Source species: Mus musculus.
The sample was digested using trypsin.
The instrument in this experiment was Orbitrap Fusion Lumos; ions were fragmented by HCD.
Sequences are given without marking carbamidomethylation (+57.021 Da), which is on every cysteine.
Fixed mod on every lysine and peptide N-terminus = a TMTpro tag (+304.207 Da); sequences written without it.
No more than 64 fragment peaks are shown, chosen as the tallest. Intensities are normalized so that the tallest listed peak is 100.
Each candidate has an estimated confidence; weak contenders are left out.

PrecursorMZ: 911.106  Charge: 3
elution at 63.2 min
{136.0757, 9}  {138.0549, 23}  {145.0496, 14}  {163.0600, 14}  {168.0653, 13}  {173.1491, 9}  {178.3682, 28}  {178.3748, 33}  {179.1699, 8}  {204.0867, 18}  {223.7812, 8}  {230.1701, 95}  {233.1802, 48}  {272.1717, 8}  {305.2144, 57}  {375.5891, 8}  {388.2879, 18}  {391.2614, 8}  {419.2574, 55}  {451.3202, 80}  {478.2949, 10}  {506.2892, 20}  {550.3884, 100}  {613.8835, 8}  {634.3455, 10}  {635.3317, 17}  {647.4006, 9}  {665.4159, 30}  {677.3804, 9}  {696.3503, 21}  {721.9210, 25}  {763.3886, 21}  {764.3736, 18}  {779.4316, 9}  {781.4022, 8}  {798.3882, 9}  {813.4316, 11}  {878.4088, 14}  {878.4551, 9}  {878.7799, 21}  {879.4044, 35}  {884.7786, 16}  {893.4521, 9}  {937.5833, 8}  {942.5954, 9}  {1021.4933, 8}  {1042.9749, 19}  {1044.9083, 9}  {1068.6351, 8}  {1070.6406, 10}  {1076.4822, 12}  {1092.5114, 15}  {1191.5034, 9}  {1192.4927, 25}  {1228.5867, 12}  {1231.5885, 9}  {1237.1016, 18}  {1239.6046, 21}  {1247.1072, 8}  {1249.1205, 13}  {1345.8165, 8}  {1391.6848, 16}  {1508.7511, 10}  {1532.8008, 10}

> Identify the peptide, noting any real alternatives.
#1 NSQEDS[+79.9663]EDSEEKDVK: 0.99

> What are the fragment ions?
305.21 whole tag; 391.26 a1; 419.26 b1; 451.32 y1; 478.29 a2; 506.29 b2; 550.39 y2; 613.88 y5++; 634.35 b3; 647.40 y3-H2O; 665.42 y3; 677.38 internal-EKD; 721.92 y7++; 763.39 b4; 779.43 y8++; 878.41 b5; 878.46 precursor-H3PO4+++; 1076.48 b7-H3PO4; 1191.50 b8-H3PO4